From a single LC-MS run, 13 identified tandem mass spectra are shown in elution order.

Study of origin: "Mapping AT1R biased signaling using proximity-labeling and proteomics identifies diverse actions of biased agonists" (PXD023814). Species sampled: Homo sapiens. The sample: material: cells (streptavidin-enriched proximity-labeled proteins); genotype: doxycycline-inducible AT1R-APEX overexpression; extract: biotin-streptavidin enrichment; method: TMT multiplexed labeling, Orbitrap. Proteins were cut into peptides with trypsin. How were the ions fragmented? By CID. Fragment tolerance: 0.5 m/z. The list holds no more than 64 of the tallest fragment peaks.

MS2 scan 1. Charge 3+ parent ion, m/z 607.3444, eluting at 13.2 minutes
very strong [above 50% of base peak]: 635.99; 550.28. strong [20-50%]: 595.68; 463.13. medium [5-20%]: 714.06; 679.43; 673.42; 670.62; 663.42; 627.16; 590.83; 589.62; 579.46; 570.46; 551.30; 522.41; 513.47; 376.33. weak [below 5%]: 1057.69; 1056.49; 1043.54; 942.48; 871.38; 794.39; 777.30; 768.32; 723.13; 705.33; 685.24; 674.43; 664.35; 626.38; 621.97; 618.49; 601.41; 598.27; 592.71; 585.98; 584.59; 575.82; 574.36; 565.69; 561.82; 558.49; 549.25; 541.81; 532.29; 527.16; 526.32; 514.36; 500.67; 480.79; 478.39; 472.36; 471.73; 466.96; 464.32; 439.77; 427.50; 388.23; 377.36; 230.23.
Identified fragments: 376.33 = y1; 550.28 = y3; 663.42 = y4; 777.30 = y5; 574.36 = y9^2; 388.23 = b2; 673.42 = b5; 942.48 = b8; 471.73 = b8^2; 522.41 = b9^2; 579.46 = b10^2; 635.99 = b11^2; 679.43 = b12^2; 513.47 = b9-H2O^2; 570.46 = b10-H2O^2; 463.13 = y2 or b8-H2O^2; 377.36 = y1 isotope; 551.30 = y3 isotope; 664.35 = y4 isotope; 674.43 = b5 isotope
Peptide: [TMT6plex]-SAPTSPTATNISSK[TMT6plex] (confidence 0.99)
Elemental formula: C72[13C]8H136N18[15N]2O27
Theoretical neutral mass: 1819.0093 Da
Precursor mass error: +1.1 ppm
Organism: Homo sapiens

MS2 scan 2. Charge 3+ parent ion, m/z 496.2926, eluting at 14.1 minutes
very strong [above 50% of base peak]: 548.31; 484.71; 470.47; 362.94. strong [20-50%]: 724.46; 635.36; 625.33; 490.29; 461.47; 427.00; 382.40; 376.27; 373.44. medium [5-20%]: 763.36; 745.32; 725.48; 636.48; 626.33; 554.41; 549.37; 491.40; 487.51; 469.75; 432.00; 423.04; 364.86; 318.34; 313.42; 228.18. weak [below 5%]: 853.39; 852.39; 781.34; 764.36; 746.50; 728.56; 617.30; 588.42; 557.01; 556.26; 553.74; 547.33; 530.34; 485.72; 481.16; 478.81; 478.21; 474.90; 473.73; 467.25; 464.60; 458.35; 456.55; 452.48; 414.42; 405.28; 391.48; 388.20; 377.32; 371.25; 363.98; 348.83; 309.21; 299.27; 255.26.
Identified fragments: 376.27 = y1; 548.31 = y3; 635.36 = y4; 318.34 = y4^2; 763.36 = y5; 382.40 = y5^2; 432.00 = y6^2; 554.41 = b4; 625.33 = b5; 313.42 = b5^2; 724.46 = b6; 362.94 = b6^2; 427.00 = b7^2; 470.47 = b8^2; 556.26 = b10^2; 617.30 = y4-H2O; 373.44 = y5-H2O^2; 461.47 = b8-H2O^2; 547.33 = b10-H2O^2; 490.29 = precursor-H2O^3; 377.32 = y1 isotope; 549.37 = y3 isotope; 626.33 = b5 isotope; 636.48 = y4 isotope; 725.48 = b6 isotope; 764.36 = y5 isotope
Peptide: [TMT6plex]-GPGLAVQSGDK[TMT6plex] (confidence 0.99)
Elemental formula: C59[13C]8H113N15[15N]2O20
Theoretical neutral mass: 1485.8557 Da
Precursor mass error: +0.2 ppm
Organism: Homo sapiens

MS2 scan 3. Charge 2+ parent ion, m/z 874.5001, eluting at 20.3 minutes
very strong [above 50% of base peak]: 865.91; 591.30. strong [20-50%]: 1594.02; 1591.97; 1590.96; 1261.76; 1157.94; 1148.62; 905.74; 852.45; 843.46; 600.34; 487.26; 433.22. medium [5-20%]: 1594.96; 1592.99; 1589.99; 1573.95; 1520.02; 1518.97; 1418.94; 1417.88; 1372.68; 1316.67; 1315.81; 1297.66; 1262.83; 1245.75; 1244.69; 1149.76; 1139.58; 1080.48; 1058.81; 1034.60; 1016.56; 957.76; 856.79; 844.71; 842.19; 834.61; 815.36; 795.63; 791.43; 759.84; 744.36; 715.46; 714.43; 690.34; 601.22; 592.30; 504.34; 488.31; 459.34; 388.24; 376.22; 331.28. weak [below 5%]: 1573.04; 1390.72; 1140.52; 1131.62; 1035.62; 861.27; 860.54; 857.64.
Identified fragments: 376.22 = y1; 433.22 = y2; 504.34 = y3; 591.30 = y4; 690.34 = y5; 791.43 = y6; 905.74 = y7; 1034.60 = y8; 1148.62 = y9; 1261.76 = y10; 1417.88 = y12; 331.28 = b1; 388.24 = b2; 487.26 = b3; 600.34 = b4; 714.43 = b5; 843.46 = b6; 957.76 = b7; 1058.81 = b8; 1157.94 = b9; 1244.69 = b10; 1315.81 = b11; 1372.68 = b12; 1016.56 = y8-H2O; 1131.62 = y9-NH3; 1139.58 = b9-H2O; 1297.66 = b11-H2O; 459.34 = a3; 865.91 = precursor-H2O^2; 488.31 = b3 isotope; 592.30 = y4 isotope; 601.22 = b4 isotope; 715.46 = b5 isotope; 1035.62 = y8 isotope; 1149.76 = y9 isotope; 1245.75 = b10 isotope; 1262.83 = y10 isotope; 1316.67 = b11 isotope; 1418.94 = y12 isotope
Peptide: [TMT6plex]-TGVLNENTVSAGK[TMT6plex] (confidence 0.99)
Elemental formula: C69[13C]8H132N18[15N]2O25
Theoretical neutral mass: 1746.9882 Da
Precursor mass error: -1.4 ppm
Organism: Homo sapiens

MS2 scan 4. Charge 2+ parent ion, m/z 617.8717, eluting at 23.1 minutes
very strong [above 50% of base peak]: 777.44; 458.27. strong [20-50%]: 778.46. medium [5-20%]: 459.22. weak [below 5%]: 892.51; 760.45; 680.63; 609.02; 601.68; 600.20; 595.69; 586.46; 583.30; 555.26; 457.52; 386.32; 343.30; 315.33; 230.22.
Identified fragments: 777.44 = y7; 343.30 = b1; 458.27 = b2; 609.02 = precursor-H2O^2; 459.22 = b2 isotope; 778.46 = y7 isotope
Peptide: [TMT6plex]-LDPPPPITR (confidence 0.99)
Elemental formula: C54[13C]4H96N13[15N]O15
Theoretical neutral mass: 1233.7284 Da
Precursor mass error: +0.4 ppm
Organism: Homo sapiens

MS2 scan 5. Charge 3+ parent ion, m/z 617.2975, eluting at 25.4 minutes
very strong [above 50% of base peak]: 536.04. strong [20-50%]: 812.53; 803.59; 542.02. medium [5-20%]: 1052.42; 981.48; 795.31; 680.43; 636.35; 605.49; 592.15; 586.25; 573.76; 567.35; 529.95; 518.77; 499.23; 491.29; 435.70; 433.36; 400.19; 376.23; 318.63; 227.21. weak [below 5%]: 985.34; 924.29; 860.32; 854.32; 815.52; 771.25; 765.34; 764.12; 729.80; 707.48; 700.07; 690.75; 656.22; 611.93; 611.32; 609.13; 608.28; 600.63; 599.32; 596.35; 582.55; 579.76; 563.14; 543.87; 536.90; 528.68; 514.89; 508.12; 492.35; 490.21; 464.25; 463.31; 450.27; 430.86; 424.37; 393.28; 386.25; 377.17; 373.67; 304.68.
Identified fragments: 376.23 = y1; 491.29 = y2; 707.48 = y4; 700.07 = y11^2; 812.53 = y13^2; 227.21 = b2; 854.32 = b8; 543.87 = b10^2; 680.43 = b13^2; 803.59 = y13-H2O^2; 377.17 = y1 isotope; 492.35 = y2 isotope
Peptide: [Acetyl]-ALPQSEDAMTGDTDK[TMT6plex] (confidence 0.90)
Elemental formula: C73[13C]4H125N18[15N]O31S
Theoretical neutral mass: 1848.8614 Da
Precursor mass error: +5.0 ppm
Organism: Homo sapiens

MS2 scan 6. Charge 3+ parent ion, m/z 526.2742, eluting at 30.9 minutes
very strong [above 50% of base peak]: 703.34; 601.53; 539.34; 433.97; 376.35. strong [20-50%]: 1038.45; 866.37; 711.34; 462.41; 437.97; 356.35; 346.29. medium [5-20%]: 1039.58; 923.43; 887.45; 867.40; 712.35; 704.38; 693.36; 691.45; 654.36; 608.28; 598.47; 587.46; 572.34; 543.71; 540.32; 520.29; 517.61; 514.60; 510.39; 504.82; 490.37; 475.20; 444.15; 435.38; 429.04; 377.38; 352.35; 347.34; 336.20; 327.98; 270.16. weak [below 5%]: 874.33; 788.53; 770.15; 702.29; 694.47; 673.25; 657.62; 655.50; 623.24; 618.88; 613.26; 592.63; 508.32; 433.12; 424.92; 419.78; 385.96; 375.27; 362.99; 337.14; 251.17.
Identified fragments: 376.35 = y1; 539.34 = y2; 270.16 = y2^2; 654.36 = y3; 711.34 = y4; 356.35 = y4^2; 874.33 = y5; 437.97 = y5^2; 572.34 = b3; 703.34 = b4; 352.35 = b4^2; 866.37 = b5; 433.97 = b5^2; 923.43 = b6; 462.41 = b6^2; 1038.45 = b7; 601.53 = b8^2; 693.36 = y4-H2O; 377.38 = y1 isotope; 540.32 = y2 isotope; 655.50 = y3 isotope; 694.47 = y4-H2O isotope; 704.38 = b4 isotope; 712.35 = y4 isotope; 867.40 = b5 isotope; 1039.58 = b7 isotope
Peptide: [TMT6plex]-LNDMYGDYK[TMT6plex] (confidence 0.99)
Elemental formula: C65[13C]8H111N13[15N]2O21S
Theoretical neutral mass: 1575.8009 Da
Precursor mass error: -0.1 ppm
Organism: Homo sapiens

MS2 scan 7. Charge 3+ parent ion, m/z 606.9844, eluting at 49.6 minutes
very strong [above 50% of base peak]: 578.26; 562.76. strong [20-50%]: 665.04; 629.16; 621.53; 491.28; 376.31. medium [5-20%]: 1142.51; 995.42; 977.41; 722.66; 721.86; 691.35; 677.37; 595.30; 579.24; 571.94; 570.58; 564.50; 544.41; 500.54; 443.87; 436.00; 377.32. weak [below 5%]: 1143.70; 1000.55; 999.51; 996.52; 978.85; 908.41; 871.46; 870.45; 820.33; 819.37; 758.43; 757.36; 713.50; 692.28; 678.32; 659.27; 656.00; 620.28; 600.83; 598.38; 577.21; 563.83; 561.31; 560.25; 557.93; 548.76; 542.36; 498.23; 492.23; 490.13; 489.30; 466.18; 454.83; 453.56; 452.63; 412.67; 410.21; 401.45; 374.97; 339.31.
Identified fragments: 376.31 = y1; 491.28 = y2; 578.26 = y3; 677.37 = y4; 412.67 = y5^2; 721.86 = y10^2; 908.41 = b5; 995.42 = b6; 498.23 = b6^2; 1142.51 = b7; 571.94 = b7^2; 621.53 = b8^2; 665.04 = b9^2; 560.25 = y3-H2O; 977.41 = b6-H2O; 562.76 = b7-H2O^2; 492.23 = y2 isotope; 579.24 = y3 isotope; 678.32 = y4 isotope; 996.52 = b6 isotope; 1143.70 = b7 isotope
Peptide: [TMT6plex]-FIEEC[Carbamidomethyl]SFVSDK[TMT6plex] (confidence 0.99)
Elemental formula: C76[13C]8H129N15[15N]2O25S
Theoretical neutral mass: 1817.9275 Da
Precursor mass error: +2.1 ppm

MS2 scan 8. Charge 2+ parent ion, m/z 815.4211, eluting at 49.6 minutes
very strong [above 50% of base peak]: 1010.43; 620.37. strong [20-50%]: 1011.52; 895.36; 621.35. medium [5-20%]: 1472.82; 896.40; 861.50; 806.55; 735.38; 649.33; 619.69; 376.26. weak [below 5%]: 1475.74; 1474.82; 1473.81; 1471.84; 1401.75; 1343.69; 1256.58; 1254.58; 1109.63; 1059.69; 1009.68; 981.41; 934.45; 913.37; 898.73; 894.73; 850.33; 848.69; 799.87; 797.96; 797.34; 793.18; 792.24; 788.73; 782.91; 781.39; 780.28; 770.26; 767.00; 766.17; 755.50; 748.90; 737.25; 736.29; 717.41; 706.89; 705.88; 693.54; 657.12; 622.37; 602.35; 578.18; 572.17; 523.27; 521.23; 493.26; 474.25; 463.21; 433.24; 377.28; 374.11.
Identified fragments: 376.26 = y1; 523.27 = y2; 620.37 = y3; 735.38 = y4; 981.41 = y6; 521.23 = b3; 578.18 = b4; 649.33 = b5; 780.28 = b6; 895.36 = b7; 1010.43 = b8; 602.35 = y3-H2O; 806.55 = precursor-H2O^2; 377.28 = y1 isotope; 621.35 = y3 isotope; 736.29 = y4 isotope; 781.39 = b6 isotope; 896.40 = b7 isotope; 1011.52 = b8 isotope
Peptide: [TMT6plex]-GSFGAMDDPFK[TMT6plex] (confidence 0.99)
Elemental formula: C68[13C]8H114N14[15N]2O21S
Theoretical neutral mass: 1628.8274 Da
Precursor mass error: +0.1 ppm
Organism: Homo sapiens

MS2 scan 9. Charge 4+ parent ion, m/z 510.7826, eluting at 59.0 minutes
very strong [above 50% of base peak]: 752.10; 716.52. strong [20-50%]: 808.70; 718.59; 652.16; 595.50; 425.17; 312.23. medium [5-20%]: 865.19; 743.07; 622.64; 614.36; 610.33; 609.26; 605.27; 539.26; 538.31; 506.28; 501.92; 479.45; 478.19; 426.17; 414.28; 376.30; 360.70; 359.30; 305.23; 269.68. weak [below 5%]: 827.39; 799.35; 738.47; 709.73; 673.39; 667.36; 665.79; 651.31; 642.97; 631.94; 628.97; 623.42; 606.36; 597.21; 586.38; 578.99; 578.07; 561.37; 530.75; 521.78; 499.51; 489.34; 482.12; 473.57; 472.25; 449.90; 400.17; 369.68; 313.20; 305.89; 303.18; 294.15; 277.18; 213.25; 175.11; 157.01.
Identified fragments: 175.11 = y1; 312.23 = y2; 425.17 = y3; 538.31 = y4; 269.68 = y4^2; 609.26 = y5; 305.23 = y5^2; 738.47 = y6; 369.68 = y6^2; 718.59 = y12^2; 479.45 = y12^3; 359.30 = b1; 506.28 = b2; 605.27 = b3; 530.75 = b7^2; 595.50 = b8^2; 652.16 = b9^2; 716.52 = b10^2; 752.10 = b11^2; 808.70 = b12^2; 478.19 = a2; 606.36 = b3 isotope; 610.33 = y5 isotope
Peptide: [TMT6plex]-EFVPSRDEIEALIHR (confidence 0.99)
Elemental formula: C88[13C]4H147N24[15N]O27
Theoretical neutral mass: 2039.1003 Da
Precursor mass error: +0.5 ppm
Organism: Homo sapiens

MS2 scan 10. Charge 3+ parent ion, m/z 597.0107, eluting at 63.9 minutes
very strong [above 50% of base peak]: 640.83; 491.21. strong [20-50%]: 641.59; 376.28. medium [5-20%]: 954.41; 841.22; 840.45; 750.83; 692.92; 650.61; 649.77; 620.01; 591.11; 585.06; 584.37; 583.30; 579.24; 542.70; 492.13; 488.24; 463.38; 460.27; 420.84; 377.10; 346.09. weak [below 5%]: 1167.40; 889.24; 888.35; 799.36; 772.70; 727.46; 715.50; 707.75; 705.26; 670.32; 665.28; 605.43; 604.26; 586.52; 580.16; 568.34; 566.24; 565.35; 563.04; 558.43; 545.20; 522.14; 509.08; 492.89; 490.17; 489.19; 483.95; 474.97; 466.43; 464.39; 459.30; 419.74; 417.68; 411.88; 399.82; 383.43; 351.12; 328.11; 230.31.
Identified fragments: 376.28 = y1; 491.21 = y2; 604.26 = y3; 705.26 = y4; 460.27 = b2; 670.32 = b4; 727.46 = b5; 840.45 = b6; 420.84 = b6^2; 649.77 = b10^2; 584.37 = b9-H2O^2; 640.83 = b10-H2O^2; 591.11 = precursor-H2O^3; 377.10 = y1 isotope; 492.13 = y2 isotope
Peptide: [TMT6plex]-MVPLGIDETIDK[TMT6plex] (confidence 0.99)
Elemental formula: C74[13C]8H139N15[15N]2O24S
Theoretical neutral mass: 1788.0109 Da
Precursor mass error: -0.3 ppm
Organism: Homo sapiens

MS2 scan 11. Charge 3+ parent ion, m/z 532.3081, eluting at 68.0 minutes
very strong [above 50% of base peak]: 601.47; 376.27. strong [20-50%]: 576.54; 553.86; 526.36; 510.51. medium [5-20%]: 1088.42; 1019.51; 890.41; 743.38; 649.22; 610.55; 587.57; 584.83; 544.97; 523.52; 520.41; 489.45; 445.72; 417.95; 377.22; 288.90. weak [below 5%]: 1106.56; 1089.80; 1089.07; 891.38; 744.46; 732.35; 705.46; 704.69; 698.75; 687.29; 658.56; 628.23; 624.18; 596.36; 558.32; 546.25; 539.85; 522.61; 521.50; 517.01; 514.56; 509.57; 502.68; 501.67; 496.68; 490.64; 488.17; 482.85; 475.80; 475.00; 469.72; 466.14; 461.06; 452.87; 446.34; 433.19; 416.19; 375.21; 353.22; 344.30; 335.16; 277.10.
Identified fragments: 376.27 = y1; 489.45 = y2; 576.54 = y3; 705.46 = y4; 743.38 = b5; 890.41 = b6; 445.72 = b6^2; 1019.51 = b7; 510.51 = b7^2; 1106.56 = b8; 553.86 = b8^2; 610.55 = b9^2; 558.32 = y3-H2O; 544.97 = b8-H2O^2; 601.47 = b9-H2O^2; 526.36 = precursor-H2O^3; 377.22 = y1 isotope; 490.64 = y2 isotope; 744.46 = b5 isotope; 891.38 = b6 isotope
Peptide: [TMT6plex]-LGLDDFESLK[TMT6plex] (confidence 0.99)
Elemental formula: C67[13C]8H121N13[15N]2O22
Theoretical neutral mass: 1593.9020 Da
Precursor mass error: +0.3 ppm
Organism: Homo sapiens

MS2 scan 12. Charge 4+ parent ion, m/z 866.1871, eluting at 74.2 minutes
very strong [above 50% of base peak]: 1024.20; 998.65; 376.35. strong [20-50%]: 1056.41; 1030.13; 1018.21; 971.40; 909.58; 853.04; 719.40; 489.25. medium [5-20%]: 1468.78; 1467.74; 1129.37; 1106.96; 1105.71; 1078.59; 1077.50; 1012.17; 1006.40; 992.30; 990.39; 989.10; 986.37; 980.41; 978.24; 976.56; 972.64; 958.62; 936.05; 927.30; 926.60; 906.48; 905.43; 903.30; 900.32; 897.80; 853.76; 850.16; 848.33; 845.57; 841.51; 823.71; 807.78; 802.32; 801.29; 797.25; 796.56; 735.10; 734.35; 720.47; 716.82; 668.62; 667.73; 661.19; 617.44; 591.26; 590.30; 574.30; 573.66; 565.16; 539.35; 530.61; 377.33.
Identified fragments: 376.35 = y1; 489.25 = y2; 590.30 = y3; 719.40 = y4; 1006.40 = y7; 661.19 = b4; 976.56 = b7; 1077.50 = b8; 1467.74 = b12; 900.32 = b15^2; 971.40 = b17^2; 801.29 = y5-NH3; 989.10 = y17-H2O^2; 926.60 = b16-H2O^2; 905.43 = y6 or b6; 377.33 = y1 isotope; 720.47 = y4 isotope
Peptide: [TMT6plex]-QSTDPFATSSTDPFSAANNSSITSVETLK[TMT6plex] (confidence 0.90)
Elemental formula: C143[13C]8H239N35[15N]2O55
Theoretical neutral mass: 3460.7251 Da
Precursor mass error: -1.7 ppm
Organism: Homo sapiens

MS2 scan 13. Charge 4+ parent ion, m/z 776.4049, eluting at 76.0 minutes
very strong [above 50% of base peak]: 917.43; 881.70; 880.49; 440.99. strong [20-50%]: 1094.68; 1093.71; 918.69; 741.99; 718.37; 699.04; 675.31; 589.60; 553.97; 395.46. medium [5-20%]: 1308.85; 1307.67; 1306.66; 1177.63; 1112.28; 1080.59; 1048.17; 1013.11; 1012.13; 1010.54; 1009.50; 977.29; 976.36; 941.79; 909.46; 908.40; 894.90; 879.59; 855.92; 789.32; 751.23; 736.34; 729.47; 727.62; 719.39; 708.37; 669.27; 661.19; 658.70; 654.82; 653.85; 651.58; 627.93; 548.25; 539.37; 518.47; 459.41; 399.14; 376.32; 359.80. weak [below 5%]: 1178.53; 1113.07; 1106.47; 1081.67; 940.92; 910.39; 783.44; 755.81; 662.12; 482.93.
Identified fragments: 376.32 = y1; 539.37 = y2; 783.44 = y4; 880.49 = y5; 440.99 = y5^2; 1009.50 = y6; 1080.59 = y7; 894.90 = y16^2; 1093.71 = y20^2; 548.25 = b3; 661.19 = b4; 718.37 = b5; 789.32 = b6; 395.46 = b6^2; 917.43 = b7; 459.41 = b7^2; 940.92 = b18^2; 1012.13 = b20^2; 1112.28 = b22^2; 669.27 = y3-NH3; 662.12 = b4 isotope; 719.39 = b5 isotope; 1010.54 = y6 isotope; 1081.67 = y7 isotope
Peptide: [TMT6plex]-C[Carbamidomethyl]GTLGAQPDGEPAALAAAAAAEPPFYK[TMT6plex] (confidence 0.90)
Elemental formula: C133[13C]8H218N32[15N]2O42S
Theoretical neutral mass: 3101.5898 Da
Precursor mass error: +0.2 ppm
Organism: Homo sapiens